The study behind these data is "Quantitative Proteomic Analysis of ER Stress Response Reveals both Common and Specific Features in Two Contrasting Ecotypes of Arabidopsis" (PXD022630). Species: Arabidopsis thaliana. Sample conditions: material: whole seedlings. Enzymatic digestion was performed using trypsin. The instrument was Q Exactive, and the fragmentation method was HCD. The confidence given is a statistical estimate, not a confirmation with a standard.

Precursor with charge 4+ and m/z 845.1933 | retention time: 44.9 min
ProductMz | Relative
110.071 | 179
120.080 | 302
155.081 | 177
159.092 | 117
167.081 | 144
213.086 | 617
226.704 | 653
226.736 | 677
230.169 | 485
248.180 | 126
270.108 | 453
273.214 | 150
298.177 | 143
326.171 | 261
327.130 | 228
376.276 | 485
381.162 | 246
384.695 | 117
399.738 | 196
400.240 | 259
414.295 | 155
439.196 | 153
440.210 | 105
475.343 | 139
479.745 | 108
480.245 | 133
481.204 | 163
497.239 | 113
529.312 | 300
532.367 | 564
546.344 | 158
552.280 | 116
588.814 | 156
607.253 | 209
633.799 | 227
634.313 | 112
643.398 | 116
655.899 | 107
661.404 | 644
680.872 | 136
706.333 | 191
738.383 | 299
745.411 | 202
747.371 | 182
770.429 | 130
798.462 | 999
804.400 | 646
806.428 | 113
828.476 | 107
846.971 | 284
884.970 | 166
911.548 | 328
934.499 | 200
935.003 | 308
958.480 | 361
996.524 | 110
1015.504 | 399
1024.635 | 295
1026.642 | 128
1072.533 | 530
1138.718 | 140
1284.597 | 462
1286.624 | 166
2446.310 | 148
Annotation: 376.28 [y1 +K[TMT6plex]], 475.34 [y2 +V], 532.37 [y3 +G], 661.40 [y4 +E], 798.46 [y5 +H], 399.74 [y5++], 911.55 [y6 +I], 1024.64 [y7 +L], 884.97 [y15++], 934.50 [y16++ +V], 414.30 [b2 +[TMT6plex]-AL], 529.31 [b3 +D], 747.37 [b4 +W[Dioxidation]], 804.40 [b5 +G], 958.48 [b7 +PG], 1015.50 [b8 +G], 1072.53 [b9 +G], 1284.60 [b11 +PD], 643.40 [y4-H2O], 273.21 [a1], 155.08 [internal-GP], 213.09 [internal-PD], 270.11 [internal-GPD], 326.17 [internal-PDL], 327.13 [internal-GGPD], 481.20 [internal-PGGGPD], 110.07 [imm H], 159.09 [imm W], 230.17 [cleaved tag], 935.00 [y16++ isotope]
Call: [TMT6plex]-ALDW[Dioxidation]GPGGGPDLIVDDGGDATLLIHEGVK[TMT6plex]
Estimated confidence: probable, 90%
Molecular formula: C144[13C]8H239N35[15N]2O49
Calculated mass: 3376.7556 Da
Mass error: -3.4 ppm
Backbone bonds with an ion: 17 of 28
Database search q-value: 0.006